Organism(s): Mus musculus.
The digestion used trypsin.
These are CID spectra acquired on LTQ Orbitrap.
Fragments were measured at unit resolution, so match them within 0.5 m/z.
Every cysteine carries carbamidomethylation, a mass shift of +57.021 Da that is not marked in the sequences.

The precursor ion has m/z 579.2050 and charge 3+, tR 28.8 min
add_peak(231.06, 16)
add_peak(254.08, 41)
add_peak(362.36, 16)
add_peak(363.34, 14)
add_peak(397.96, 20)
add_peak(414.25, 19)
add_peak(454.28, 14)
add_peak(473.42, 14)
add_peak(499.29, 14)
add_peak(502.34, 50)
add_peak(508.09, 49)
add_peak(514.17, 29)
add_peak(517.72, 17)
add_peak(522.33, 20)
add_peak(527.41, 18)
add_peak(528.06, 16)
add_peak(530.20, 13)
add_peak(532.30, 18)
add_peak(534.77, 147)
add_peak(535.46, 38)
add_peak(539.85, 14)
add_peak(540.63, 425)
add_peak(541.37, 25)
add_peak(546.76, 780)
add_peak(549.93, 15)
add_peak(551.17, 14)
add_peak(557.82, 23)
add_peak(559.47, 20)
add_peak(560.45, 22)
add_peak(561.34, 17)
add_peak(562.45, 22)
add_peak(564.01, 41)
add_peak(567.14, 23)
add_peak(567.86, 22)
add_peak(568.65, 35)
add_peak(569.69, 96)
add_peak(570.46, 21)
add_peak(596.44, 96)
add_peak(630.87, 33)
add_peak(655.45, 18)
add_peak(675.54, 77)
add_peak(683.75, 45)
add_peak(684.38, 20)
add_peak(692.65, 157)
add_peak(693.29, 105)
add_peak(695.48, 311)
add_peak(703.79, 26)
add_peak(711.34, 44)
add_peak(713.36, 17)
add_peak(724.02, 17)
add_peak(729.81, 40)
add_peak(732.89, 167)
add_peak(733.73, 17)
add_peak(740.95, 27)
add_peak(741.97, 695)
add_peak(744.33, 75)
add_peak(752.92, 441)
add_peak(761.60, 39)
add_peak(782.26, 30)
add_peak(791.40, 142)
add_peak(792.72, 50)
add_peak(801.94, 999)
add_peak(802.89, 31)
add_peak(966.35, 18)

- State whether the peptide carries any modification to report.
  Yep: phosphorylation on S9 and phosphorylation on S11.

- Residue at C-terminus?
  D, that is, aspartate.

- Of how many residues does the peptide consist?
  Residues: 14.

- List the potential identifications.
  GPVPMRRDS[Phospho]DS[Phospho]EDD
Certainty: confident, 99%

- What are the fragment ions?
  693.29	y10++
741.97	y11++
791.40	y12++
254.08	b3
596.44	b10++
744.33	b12++
801.94	b13++
534.77	b13+++
540.63	y8-H2O++
692.65	y11-H3PO4++
732.89	y11-H2O++
630.87	b11-H3PO4++
695.48	b12-H3PO4++
752.92	b13-H3PO4++
546.76	precursor-H3PO4+++